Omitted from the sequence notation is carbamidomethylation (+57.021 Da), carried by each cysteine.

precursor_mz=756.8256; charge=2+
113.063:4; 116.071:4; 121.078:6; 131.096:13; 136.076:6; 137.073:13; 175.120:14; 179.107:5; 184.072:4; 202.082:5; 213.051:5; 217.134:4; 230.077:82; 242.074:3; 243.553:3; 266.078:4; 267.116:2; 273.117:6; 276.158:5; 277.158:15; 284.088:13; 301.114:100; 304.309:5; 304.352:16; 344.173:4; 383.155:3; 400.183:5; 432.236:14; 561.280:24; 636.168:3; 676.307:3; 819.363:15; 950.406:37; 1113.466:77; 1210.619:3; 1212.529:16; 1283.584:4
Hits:
* NDAVYME(+14.02)DEAWR, high
Calculated mass: 1511.6351 Da; Error: +1.0 ppm; Share of listed intensity explained: 80%; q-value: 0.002; Neutral mass: 1511.637 Da; Order taken from the database: N1-D2, A10-W11
Fragment matches:
ion	m/z
Y immonium	136.076
y1	175.120
a2	202.082
b2-NH3	213.051
b2	230.077
a3	273.117
b3-NH3	284.088
b3	301.114
y2-NH3	344.173
b4-NH3	383.155
b4	400.183
y3	432.236
y4	561.280
y5	676.307
y6	819.363
y7	950.406
y8	1113.466
y9	1212.529
y10	1283.584

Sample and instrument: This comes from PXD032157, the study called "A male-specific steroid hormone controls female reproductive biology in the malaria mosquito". Species of origin: Anopheles gambiae str. PEST. Conditions of this sample: material: female atrium (lower reproductive tract); treatment: mated to unlabelled male; time: 24 hours post-mating; extract: pellet (insoluble fraction). Proteolytic enzyme: trypsin. Instrument and fragmentation method: Q Exactive HF, HCD.